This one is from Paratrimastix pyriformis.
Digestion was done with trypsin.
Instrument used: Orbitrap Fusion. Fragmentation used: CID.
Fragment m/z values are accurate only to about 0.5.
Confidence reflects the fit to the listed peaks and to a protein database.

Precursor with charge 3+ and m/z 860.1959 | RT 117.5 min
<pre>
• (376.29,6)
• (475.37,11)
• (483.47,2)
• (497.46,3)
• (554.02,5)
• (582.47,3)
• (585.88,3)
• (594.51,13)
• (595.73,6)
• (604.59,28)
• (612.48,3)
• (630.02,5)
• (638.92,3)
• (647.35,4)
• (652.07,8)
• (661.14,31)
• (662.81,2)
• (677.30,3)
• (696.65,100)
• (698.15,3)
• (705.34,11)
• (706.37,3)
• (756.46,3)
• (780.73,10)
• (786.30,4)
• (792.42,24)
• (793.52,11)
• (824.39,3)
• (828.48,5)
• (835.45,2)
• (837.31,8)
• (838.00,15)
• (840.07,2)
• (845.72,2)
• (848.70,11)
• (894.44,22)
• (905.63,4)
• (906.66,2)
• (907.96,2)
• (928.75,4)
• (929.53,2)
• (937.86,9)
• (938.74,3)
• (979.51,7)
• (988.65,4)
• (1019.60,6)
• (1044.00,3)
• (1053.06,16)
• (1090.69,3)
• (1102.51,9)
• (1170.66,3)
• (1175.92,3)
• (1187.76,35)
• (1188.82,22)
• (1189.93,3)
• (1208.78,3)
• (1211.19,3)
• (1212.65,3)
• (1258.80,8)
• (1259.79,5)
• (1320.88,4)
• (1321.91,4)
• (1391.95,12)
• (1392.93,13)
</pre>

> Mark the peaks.
376.29 -> y1, 475.37 -> y2, 497.46 -> b7 2+, 554.02 -> b8 2+, 594.51 -> b3-H2O or y9 2+, 604.59 -> y3 or b9 2+, 612.48 -> b3, 630.02 -> y10 2+, 652.07 -> b10-H2O 2+, 661.14 -> b10 2+, 696.65 -> b11 2+, 705.34 -> y4, 706.37 -> y4 13C, 780.73 -> b13 2+, 792.42 -> y5, 838.00 -> b14 2+, 894.44 -> b15 2+ or b6, 905.63 -> y6, 906.66 -> y6 13C, 937.86 -> b16 2+, 1019.60 -> y7, 1053.06 -> b18 2+ or y18-H2O 2+, 1090.69 -> y8, 1102.51 -> b19 2+, 1170.66 -> y9-NH3, 1187.76 -> y9, 1188.82 -> y9 13C, 1258.80 -> y10, 1259.79 -> y10 13C, 1320.88 -> b10, 1321.91 -> b10 13C, 1391.95 -> b11, 1392.93 -> b11 13C

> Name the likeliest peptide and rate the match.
{"[+229.1629]-ILRPGQVITIAPANLSTEVK[+229.1629]": 0.99}